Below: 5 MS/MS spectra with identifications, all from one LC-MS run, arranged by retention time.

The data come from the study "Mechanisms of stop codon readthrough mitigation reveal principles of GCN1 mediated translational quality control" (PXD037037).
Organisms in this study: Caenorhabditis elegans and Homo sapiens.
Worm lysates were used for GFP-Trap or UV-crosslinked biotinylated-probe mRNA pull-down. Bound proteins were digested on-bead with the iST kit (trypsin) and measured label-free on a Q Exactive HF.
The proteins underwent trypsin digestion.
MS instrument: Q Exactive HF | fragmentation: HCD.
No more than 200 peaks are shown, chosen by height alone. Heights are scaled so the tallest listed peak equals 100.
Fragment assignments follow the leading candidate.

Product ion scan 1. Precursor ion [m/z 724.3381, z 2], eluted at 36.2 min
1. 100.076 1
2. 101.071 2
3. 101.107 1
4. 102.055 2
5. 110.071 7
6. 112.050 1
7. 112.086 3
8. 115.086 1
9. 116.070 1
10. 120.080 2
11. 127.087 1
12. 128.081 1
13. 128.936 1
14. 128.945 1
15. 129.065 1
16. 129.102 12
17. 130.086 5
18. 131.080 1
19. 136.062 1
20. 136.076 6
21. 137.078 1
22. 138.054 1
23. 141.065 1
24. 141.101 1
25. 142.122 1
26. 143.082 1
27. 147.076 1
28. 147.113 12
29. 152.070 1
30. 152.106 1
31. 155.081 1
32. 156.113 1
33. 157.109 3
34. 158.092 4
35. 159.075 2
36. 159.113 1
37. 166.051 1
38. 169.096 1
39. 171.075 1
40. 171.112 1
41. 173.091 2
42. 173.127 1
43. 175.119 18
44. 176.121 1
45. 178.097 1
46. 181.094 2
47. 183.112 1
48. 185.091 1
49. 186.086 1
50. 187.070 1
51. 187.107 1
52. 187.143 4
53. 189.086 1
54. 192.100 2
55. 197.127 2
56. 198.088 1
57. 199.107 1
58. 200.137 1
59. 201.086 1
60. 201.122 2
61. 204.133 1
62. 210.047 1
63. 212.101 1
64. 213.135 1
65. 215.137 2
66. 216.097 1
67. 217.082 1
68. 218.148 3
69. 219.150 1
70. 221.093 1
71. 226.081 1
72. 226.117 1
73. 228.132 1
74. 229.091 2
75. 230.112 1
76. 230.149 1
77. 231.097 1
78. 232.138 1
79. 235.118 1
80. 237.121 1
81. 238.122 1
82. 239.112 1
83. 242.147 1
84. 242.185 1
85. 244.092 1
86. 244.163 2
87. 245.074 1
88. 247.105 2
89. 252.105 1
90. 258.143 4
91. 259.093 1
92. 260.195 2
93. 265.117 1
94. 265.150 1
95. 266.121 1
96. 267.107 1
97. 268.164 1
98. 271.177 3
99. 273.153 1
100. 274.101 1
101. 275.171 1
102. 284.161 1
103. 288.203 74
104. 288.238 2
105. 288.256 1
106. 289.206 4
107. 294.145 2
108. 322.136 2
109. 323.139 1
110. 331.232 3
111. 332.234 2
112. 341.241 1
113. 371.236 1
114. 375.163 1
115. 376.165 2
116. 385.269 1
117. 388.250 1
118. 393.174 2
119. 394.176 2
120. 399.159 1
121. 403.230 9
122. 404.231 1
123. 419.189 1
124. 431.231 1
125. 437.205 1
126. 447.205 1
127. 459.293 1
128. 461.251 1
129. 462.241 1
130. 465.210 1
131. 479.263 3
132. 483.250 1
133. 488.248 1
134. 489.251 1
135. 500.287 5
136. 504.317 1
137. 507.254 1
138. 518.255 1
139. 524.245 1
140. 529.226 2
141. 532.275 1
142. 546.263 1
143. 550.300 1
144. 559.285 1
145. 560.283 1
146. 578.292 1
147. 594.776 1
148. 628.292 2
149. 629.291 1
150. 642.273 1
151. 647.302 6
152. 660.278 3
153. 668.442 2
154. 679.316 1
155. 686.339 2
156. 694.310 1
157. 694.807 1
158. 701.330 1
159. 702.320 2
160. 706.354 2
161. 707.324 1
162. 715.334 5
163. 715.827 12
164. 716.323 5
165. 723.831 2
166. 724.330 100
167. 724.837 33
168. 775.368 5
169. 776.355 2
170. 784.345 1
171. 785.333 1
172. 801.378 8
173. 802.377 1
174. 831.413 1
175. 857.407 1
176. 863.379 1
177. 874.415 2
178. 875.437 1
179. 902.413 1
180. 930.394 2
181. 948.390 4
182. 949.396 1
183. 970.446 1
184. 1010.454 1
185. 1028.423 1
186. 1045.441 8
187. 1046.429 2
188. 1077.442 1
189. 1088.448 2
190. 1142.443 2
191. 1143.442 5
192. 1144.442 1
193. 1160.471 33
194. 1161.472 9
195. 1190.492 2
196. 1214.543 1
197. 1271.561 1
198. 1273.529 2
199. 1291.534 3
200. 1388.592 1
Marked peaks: 102.055: imm(E), 112.086: imm(R-NH3), 157.109: y1-H2O, 158.092: y1-NH3, 159.075: internal EG-CO, 175.119: y1, 176.121: y1 13C, 187.070: internal EG, 187.143: internal TI-CO, 197.127: internal TI-H2O, 215.137: internal TI, 271.177: y2-NH3, 288.203: y2, 289.206: y2 13C, 371.236: b3, 403.230: y3, 404.231: y3 13C, 483.250: b4-NH3, 500.287: b4, 518.255: y4, 647.302: y5, 686.339: b6, 715.334: parent-H2O 2+, 715.827: parent-NH3 2+, 716.323: parent-NH3 2+ 13C, 784.345: b7-NH3, 801.378: b7, 802.377: b7 13C, 930.394: y8-H2O, 948.390: y8, 949.396: y8 13C, 1028.423: b9-NH3, 1045.441: b9, 1077.442: y9, 1142.443: b10-H2O, 1143.442: b10-NH3, 1144.442: b10-NH3 13C, 1160.471: b10, 1161.472: b10 13C, 1273.529: b11
Best match: RTIEGEDEDDLR, confident
Modified residues: none
Precursor mass error: +2.1 ppm
From protein: Alpha-soluble NSF attachment protein (snap-1, Q18921)
Residues: 284-295
Species: Caenorhabditis elegans
Residues the ladder does not order: R1-I3, G5-E6

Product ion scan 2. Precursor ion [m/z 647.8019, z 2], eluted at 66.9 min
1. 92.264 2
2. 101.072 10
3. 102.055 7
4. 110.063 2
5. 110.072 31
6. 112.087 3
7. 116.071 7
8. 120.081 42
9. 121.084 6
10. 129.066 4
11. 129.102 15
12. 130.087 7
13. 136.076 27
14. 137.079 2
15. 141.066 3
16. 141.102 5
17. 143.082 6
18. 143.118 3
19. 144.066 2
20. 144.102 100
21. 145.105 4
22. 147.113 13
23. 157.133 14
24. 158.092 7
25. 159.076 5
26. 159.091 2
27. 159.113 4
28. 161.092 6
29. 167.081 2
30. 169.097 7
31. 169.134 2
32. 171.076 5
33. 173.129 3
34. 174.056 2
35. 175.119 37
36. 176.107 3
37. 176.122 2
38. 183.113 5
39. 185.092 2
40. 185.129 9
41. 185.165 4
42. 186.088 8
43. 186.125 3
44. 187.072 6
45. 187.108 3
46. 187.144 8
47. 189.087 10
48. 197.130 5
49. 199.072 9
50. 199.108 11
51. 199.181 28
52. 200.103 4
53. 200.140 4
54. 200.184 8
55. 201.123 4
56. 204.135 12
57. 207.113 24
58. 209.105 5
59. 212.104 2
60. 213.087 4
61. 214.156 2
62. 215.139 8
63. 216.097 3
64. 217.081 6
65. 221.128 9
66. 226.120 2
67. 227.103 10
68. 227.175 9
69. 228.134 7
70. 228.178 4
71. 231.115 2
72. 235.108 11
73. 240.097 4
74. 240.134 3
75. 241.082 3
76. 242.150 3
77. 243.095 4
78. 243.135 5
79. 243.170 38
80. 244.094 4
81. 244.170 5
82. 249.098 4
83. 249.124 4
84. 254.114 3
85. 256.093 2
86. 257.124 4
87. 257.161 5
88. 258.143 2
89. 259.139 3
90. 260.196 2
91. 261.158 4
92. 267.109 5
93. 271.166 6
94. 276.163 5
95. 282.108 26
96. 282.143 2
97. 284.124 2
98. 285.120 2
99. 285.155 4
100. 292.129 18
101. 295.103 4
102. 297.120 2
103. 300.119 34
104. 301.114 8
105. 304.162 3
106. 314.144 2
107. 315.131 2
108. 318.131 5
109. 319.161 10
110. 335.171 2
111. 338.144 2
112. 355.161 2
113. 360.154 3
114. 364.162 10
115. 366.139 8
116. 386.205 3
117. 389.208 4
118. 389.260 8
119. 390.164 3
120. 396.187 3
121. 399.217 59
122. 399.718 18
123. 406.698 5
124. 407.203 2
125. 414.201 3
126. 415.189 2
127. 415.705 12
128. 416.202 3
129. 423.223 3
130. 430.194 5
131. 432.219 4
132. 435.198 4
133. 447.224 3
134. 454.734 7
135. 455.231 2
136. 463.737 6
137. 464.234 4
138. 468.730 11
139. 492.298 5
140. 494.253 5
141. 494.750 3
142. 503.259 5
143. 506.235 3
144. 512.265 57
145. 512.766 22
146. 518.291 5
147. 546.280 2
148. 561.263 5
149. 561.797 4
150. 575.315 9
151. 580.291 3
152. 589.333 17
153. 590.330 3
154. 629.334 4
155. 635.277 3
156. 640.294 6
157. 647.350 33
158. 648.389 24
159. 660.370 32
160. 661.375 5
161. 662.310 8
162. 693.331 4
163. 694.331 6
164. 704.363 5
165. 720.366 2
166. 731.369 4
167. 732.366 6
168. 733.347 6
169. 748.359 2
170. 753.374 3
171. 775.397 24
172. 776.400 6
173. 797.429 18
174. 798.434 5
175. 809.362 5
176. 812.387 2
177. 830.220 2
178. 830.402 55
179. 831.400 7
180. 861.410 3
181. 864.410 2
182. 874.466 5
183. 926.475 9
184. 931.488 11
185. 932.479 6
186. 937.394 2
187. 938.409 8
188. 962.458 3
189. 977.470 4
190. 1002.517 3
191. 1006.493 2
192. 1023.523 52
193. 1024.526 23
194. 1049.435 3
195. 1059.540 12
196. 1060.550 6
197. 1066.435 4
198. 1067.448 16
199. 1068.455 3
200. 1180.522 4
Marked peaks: 112.087: imm(R-NH3), 120.081: imm(F), 121.084: imm(F) 13C, 158.092: y1-NH3, 175.119: y1, 176.122: y1 13C, 189.087: a2, 199.072: b2-H2O, 217.081: b2, 300.119: b3-H2O, 318.131: b3, 406.698: y8-H2O 2+, 407.203: y8-H2O 2+ 13C, 415.705: y8 2+, 416.202: y8 2+ 13C, 561.263: y5, 662.310: y6, 733.347: y7, 812.387: y8-H2O, 830.402: y8, 831.400: y8 13C, 977.470: y9
Best match: DTTFPATGDVDR, confident
Modified residues: none
Precursor mass error: +4.3 ppm
From protein: Peroxisomal catalase 1 (ctl-2, Q27487)
Residues: 415-426
Species: Caenorhabditis elegans
Residues the ladder does not order: D1-T2, G8-D11

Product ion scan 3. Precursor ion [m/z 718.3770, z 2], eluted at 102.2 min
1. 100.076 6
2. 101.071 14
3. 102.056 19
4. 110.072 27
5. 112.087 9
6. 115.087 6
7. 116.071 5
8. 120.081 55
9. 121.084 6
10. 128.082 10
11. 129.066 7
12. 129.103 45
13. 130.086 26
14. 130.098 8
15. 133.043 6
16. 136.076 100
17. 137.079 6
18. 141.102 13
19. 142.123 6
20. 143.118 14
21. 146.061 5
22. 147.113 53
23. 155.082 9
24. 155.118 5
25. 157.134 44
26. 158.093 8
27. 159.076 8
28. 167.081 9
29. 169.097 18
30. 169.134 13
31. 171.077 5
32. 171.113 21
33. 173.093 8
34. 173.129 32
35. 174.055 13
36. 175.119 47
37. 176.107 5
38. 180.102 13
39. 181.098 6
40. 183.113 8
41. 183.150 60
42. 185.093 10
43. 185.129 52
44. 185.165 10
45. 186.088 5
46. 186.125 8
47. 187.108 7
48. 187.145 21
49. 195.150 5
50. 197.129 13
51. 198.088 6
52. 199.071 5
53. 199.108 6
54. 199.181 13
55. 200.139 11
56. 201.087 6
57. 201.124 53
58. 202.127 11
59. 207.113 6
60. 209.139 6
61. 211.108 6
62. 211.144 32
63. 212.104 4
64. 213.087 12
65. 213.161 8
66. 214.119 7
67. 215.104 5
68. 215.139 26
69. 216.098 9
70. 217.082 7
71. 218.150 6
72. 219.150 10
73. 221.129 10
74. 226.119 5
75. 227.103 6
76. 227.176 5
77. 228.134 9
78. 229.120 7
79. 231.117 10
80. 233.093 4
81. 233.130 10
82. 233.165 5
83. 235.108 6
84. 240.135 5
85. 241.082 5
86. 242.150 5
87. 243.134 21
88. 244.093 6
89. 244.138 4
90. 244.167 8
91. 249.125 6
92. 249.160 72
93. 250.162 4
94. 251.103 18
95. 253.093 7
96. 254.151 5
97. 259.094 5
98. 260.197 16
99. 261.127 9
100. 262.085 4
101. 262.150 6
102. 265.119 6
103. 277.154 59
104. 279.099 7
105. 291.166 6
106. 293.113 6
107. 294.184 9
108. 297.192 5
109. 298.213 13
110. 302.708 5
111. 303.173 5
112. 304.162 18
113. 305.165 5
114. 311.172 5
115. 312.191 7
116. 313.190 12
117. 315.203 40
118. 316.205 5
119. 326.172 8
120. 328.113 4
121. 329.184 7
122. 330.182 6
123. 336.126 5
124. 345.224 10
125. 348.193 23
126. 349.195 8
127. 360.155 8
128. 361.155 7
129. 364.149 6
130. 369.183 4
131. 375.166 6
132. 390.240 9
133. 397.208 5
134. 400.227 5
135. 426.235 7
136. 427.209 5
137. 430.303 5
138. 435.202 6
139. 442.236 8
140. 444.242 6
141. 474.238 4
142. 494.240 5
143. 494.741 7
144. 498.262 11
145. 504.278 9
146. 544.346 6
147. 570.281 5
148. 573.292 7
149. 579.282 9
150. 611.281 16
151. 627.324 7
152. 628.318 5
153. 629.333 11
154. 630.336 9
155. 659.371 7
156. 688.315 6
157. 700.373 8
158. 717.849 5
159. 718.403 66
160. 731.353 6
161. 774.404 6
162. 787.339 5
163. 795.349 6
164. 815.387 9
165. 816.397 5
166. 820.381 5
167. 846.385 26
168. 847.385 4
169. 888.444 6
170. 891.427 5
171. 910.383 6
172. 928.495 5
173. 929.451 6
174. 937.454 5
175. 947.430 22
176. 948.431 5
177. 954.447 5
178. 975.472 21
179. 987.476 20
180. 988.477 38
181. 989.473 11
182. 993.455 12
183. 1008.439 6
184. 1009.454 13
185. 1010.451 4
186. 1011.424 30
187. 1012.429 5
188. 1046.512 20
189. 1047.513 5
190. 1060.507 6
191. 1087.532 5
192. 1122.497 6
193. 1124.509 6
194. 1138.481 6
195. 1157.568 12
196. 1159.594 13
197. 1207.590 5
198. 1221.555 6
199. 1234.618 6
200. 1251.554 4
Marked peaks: 129.103: y1-H2O, 130.086: y1-NH3, 136.076: imm(Y), 137.079: imm(Y) 13C, 147.113: y1, 249.160: a2, 250.162: a2 13C, 260.197: y2, 277.154: b2, 348.193: internal YLA, 349.195: internal YLA 13C, 390.240: b3, 430.303: y4, 544.346: y5, 659.371: y6, 774.404: y7, 888.444: y8, 975.472: y9, 1046.512: y10, 1047.513: y10 13C, 1159.594: y11
Best match: LYLASNDDNGLLK, confident
Modified residues: none
Precursor mass error: +2.8 ppm
From protein: CUB_2 domain-containing protein (CELE_Y46D2A.2, Q9N4X1)
Residues: 41-53
Species: Caenorhabditis elegans
Residues the ladder does not order: L1-Y2, G10-L11

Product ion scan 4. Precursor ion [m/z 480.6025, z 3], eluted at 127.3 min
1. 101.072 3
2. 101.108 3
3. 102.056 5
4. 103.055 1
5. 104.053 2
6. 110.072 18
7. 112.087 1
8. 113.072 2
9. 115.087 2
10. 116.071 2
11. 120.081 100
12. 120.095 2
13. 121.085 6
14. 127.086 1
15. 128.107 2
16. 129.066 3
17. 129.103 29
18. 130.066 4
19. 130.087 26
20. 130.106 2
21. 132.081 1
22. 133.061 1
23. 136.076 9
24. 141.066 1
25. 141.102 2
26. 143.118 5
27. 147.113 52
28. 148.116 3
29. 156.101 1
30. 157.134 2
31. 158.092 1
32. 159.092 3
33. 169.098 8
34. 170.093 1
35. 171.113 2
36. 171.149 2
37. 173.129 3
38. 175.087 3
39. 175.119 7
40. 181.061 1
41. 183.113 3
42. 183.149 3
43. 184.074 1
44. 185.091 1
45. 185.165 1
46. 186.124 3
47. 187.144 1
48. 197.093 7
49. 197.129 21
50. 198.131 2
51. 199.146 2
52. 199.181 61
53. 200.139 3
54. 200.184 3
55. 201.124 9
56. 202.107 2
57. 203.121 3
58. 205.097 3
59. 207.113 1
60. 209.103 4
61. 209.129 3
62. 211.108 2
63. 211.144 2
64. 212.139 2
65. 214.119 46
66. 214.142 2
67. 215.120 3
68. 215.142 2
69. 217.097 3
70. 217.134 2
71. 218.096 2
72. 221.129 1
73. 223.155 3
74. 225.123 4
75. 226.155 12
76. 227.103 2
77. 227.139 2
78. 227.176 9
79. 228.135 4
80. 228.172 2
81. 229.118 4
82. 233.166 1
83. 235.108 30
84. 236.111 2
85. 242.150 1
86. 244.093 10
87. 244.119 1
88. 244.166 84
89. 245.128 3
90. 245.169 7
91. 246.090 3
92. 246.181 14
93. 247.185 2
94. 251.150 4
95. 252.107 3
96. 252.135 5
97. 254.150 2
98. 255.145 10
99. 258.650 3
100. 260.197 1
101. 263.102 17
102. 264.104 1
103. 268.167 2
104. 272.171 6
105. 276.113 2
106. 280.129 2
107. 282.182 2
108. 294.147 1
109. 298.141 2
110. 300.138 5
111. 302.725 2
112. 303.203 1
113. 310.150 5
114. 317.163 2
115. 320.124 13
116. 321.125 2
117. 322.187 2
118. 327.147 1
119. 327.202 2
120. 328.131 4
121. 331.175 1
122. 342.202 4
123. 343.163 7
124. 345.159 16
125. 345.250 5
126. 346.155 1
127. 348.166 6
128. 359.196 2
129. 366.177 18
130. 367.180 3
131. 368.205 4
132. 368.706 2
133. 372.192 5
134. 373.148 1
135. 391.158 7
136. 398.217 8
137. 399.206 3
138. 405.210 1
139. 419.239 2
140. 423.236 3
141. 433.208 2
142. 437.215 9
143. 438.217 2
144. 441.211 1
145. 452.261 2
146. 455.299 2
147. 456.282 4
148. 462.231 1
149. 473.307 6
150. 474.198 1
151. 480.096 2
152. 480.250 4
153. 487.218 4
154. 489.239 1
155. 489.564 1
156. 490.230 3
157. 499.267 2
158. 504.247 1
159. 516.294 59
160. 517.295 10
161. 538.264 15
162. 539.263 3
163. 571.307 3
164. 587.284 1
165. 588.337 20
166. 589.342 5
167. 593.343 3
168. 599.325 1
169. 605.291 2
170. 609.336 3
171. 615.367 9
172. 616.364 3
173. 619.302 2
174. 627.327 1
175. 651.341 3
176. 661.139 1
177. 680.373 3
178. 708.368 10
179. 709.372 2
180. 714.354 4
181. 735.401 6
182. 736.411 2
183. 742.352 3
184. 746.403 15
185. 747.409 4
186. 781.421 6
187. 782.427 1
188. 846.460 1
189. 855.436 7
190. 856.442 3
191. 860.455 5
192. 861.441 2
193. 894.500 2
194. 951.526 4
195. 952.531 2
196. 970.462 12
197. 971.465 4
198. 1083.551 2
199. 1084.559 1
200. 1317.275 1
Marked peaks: 101.108: imm(K), 110.072: imm(H), 120.081: imm(F), 121.085: imm(F) 13C, 129.103: y1-H2O, 130.087: y1-NH3, 130.106: y1-H2O 13C, 147.113: y1, 148.116: y1 13C, 199.181: a2, 200.184: a2 13C, 226.155: y2-H2O, 227.139: y2-NH3, 227.176: b2, 244.166: y2, 245.169: y2 13C, 310.150: internal TAH, 320.124: internal DFG, 321.125: internal DFG 13C, 322.187: internal AHL, 342.202: b3, 359.196: y3, 366.177: internal HLD, 367.180: internal HLD 13C, 405.210: y11 3+, 423.236: internal LTAH, 433.208: internal IDFG, 437.215: internal AHLD, 438.217: internal AHLD 13C, 609.336: y5, 680.373: y6, 781.421: y7, 782.427: y7 13C, 894.500: y8, 951.526: y9, 952.531: y9 13C
Best match: LIDFGLTAHLDPK, confident
Modified residues: none
Precursor mass error: +2.5 ppm
From protein: Twitchin (unc-22, Q23551)
Residues: 6400-6412
Species: Caenorhabditis elegans
Residues the ladder does not order: H9-L10

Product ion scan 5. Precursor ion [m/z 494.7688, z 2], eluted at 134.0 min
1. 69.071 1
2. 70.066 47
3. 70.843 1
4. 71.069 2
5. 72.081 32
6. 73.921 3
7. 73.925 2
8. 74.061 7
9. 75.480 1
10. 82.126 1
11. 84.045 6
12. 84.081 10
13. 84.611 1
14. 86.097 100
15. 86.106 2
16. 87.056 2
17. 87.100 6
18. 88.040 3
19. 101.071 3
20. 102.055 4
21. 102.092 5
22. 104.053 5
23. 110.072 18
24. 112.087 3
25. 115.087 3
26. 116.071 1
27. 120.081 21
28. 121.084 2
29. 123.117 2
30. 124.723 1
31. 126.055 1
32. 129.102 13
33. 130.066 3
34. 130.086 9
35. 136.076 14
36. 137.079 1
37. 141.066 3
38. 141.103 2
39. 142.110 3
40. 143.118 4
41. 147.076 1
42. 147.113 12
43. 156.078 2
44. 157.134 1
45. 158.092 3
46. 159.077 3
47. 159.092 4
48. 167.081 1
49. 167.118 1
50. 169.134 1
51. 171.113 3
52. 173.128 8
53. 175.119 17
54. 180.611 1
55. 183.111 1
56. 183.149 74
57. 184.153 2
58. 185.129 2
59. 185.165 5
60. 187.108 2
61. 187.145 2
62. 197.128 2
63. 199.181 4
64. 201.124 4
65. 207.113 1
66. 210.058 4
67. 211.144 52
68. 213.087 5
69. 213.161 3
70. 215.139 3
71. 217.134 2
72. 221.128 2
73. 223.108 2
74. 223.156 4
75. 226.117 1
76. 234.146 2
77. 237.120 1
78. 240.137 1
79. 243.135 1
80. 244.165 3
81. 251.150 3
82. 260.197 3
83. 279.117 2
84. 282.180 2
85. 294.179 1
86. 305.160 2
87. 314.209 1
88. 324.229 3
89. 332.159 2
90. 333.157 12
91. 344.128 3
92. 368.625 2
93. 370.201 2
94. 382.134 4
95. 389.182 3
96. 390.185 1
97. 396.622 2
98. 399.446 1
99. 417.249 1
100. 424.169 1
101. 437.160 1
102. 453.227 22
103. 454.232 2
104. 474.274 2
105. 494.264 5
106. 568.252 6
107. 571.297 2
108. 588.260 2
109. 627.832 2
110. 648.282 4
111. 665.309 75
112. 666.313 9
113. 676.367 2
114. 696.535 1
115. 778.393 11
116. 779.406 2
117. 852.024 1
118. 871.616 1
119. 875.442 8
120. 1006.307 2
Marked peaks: 70.066: imm(P), 71.069: imm(P) 13C, 86.097: imm(L/I), 87.100: imm(L/I) 13C, 88.040: imm(D), 104.053: imm(M), 112.087: imm(R-NH3), 120.081: imm(F), 121.084: imm(F) 13C, 158.092: y1-NH3, 175.119: y1, 183.149: a2, 184.153: a2 13C, 211.144: b2, 213.087: internal PD, 279.117: internal MF, 305.160: y2-NH3, 324.229: b3, 333.157: y5 2+, 344.128: internal PDM, 453.227: y3, 454.232: y3 13C, 568.252: y4, 648.282: y5-NH3, 665.309: y5, 666.313: y5 13C, 778.393: y6, 875.442: y7
Best match: LPIPDMFR, confident
Modified residues: none
Precursor mass error: +1.9 ppm
From protein: WW domain-containing protein (wac-1.1, A0A5S9MND1)
Residues: 398-405
Species: Caenorhabditis elegans
Residues the ladder does not order: M6-F7